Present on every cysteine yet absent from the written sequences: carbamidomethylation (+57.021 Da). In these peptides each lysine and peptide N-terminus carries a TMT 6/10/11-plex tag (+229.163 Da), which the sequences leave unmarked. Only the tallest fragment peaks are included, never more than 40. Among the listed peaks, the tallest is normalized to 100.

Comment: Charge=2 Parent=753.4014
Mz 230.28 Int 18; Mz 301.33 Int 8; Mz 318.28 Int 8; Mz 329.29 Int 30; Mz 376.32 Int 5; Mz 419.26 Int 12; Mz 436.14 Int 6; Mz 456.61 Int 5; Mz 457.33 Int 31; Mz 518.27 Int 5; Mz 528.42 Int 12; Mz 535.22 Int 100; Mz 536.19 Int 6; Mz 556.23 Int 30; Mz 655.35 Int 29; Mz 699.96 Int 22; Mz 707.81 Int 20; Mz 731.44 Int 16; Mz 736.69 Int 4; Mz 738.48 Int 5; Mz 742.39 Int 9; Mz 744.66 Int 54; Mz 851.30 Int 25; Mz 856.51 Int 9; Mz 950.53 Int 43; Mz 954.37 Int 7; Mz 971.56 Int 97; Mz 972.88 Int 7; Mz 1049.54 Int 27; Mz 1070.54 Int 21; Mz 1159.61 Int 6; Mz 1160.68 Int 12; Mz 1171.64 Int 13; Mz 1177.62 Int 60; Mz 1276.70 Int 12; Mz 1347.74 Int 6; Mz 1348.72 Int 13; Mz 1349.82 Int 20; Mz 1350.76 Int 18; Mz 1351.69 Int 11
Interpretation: VQVVSNDVTCR, 99%
Modifications: only the fixed ones; Precursor error: +0.8 ppm; Bond coverage: 9 of 10; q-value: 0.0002; From protein: Nucleoside hydrolase (PAPYR_8496, A0ABQ8UEM3); Protein's organism: Paratrimastix pyriformis
Peak identities:
- a1, 301.33
- b1, 329.29
- y3-17, 419.26
- y3, 436.14
- b2, 457.33
- y4-17, 518.27
- a3, 528.42
- y4, 535.22
- y4 isotope, 536.19
- b3, 556.23
- b4, 655.35
- b5, 742.39
- prec-18^2+, 744.66
- y7, 851.30
- b6, 856.51
- y8, 950.53
- b7-17, 954.37
- b7, 971.56
- y9, 1049.54
- b8, 1070.54
- y10-18, 1159.61
- b9, 1171.64
- y10, 1177.62

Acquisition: Biological source: Paratrimastix pyriformis. Enzymatic digestion was performed using trypsin. Fragment spectra were generated by CID and measured on Orbitrap Fusion. Expect fragment mass errors of up to 0.5 m/z.